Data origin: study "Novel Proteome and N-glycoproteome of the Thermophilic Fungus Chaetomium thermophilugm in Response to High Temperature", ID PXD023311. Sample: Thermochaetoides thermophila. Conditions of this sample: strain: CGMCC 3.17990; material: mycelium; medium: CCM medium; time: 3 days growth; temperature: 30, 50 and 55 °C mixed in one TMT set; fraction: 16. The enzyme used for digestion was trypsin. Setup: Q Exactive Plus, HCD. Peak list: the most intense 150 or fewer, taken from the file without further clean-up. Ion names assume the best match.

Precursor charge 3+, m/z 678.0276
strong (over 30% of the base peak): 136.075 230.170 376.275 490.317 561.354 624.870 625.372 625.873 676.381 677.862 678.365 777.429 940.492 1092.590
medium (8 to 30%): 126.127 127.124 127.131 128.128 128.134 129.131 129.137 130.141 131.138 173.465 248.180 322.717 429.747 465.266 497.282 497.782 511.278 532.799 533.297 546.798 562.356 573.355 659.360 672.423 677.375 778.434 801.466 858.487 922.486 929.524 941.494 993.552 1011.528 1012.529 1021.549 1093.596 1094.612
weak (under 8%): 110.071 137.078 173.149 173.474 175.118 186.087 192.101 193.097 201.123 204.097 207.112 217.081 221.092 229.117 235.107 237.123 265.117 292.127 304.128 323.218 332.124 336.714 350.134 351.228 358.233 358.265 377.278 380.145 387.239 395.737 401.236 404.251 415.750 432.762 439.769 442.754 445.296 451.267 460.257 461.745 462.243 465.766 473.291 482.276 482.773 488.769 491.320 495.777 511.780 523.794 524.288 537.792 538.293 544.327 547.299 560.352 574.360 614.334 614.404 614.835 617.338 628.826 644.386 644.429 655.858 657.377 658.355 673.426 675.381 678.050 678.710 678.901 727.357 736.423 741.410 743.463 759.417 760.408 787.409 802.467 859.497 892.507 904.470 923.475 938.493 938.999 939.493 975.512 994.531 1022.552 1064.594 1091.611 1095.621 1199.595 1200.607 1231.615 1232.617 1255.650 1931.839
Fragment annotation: reporter at 126.127, reporter at 127.124, reporter at 127.131, reporter at 128.128, reporter at 128.134, reporter at 129.131, reporter at 129.137, reporter at 130.141, reporter at 131.138, immonium Y at 136.075, immonium Y isotope at 137.078, internal AN at 186.087, internal GY-28 at 193.097, internal VE-28 at 201.123, internal YA-28 at 207.112, internal TD at 217.081, internal GY at 221.092, internal VE at 229.117, cleaved tag at 230.170, internal YA at 235.107, internal YT-28 at 237.123, internal YT at 265.117, internal GYA at 292.127, internal EGY-18 at 332.124, b5(2+) at 336.714, internal EGY at 350.134, y1-18 at 358.265, y1 at 376.275, y1 isotope at 377.278, internal YTD at 380.145, b6(2+) at 401.236, b7(2+) at 429.747, b2 at 445.296, y6-18(2+) at 461.745, y6-18(2+) isotope at 462.243, y2-17 at 473.291, y2 at 490.317, y2 isotope at 491.320, b8(2+) at 511.278, b8(2+) isotope at 511.780, b9-18(2+) at 537.792, b9-18(2+) isotope at 538.293, y3-17 at 544.327, b9(2+) at 546.798, b9(2+) isotope at 547.299, y3 at 561.354, y3 isotope at 562.356, b4 at 573.355, b4 isotope at 574.360, a5 at 644.429, y4-17 at 659.360, b5 at 672.423, b5 isotope at 673.426, y4 at 676.381, b12-18(2+) at 727.357, y5-18 at 759.417, y5-17 at 760.408, y5 at 777.429, y5 isotope at 778.434, b6 at 801.466, b6 isotope at 802.467, b7 at 858.487, b7 isotope at 859.497, y6-18 at 922.486, y6 at 940.492, y6 isotope at 941.494, a8 at 993.552, y7 at 1011.528, y7 isotope at 1012.529, b8 at 1021.549, b8 isotope at 1022.552, a9 at 1064.594, b9 at 1092.590, b9 isotope at 1093.596, y9 at 1231.615, y9 isotope at 1232.617, b10 at 1255.650
Rank 1: K[TMT6plex]SGAVEGYAYTDANK[TMT6plex]
Match confidence: 75%
Other contenders: [TMT6plex]-KSGAVEGYAYTDANK[TMT6plex] [25%]
The site of the modification is ambiguous.
Organism: Chaetomium thermophilum
Precursor neutral mass: 2031.061 Da